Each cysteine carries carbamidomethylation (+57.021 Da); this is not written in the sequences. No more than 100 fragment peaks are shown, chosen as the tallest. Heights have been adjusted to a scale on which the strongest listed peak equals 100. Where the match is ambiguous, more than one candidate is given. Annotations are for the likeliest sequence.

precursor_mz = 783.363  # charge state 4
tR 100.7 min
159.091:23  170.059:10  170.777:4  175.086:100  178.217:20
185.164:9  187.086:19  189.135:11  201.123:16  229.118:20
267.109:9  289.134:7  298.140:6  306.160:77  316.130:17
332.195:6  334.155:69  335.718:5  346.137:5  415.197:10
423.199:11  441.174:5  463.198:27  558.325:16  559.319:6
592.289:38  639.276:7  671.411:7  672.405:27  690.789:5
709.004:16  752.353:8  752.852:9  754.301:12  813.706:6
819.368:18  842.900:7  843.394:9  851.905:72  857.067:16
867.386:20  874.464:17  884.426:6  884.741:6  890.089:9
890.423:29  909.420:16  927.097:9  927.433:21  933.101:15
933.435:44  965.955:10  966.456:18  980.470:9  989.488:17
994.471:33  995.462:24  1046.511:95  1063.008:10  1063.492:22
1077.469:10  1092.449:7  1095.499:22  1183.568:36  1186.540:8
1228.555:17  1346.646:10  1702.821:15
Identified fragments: y1 189.135 | y4 559.319 | y5 672.405 | y7 874.464 | y8 989.488 | y9 1046.511 | y10 1183.568 | y10^2 592.289 | y11 1346.646 | y13^2 752.852 | y15 1702.821 | y15^2 851.905 | y16^2 909.420 | y17^2 965.955 | y18^2 994.471 | y19^2 1063.008 | y19^3 709.004 | y22^2 1228.555 | y22^3 819.368 | y23^3 857.067 | y24^3 890.089 | y25^3 933.101 | b2 334.155 | b3 463.198 | y15-H2O^2 842.900 | y15-NH3^2 843.394 | a2 306.160 | int IS 201.123 | int EV 229.118 | int EH 267.109 | int WE 316.130 | int WEV 415.197 | int HGID 423.199 | W immonium 159.091 | y25^3 iso1 933.435 | y17^2 iso1 966.456
Top candidate: FWEVISDEHGIDPTGTYHGDSDLQLER[Methyl] - medium; or FWEVISDEHGIDPTGTYHGDSDLQLE[Methyl]R - very low
Localization is not certain.

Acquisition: Sample origin: Homo sapiens. Recorded for this sample: material: retinal pigment epithelium, organelle-enriched fraction; clinical group: early AMD (Minnesota Grading System stage 2). The digest was prepared with trypsin. Run on Orbitrap Fusion Lumos.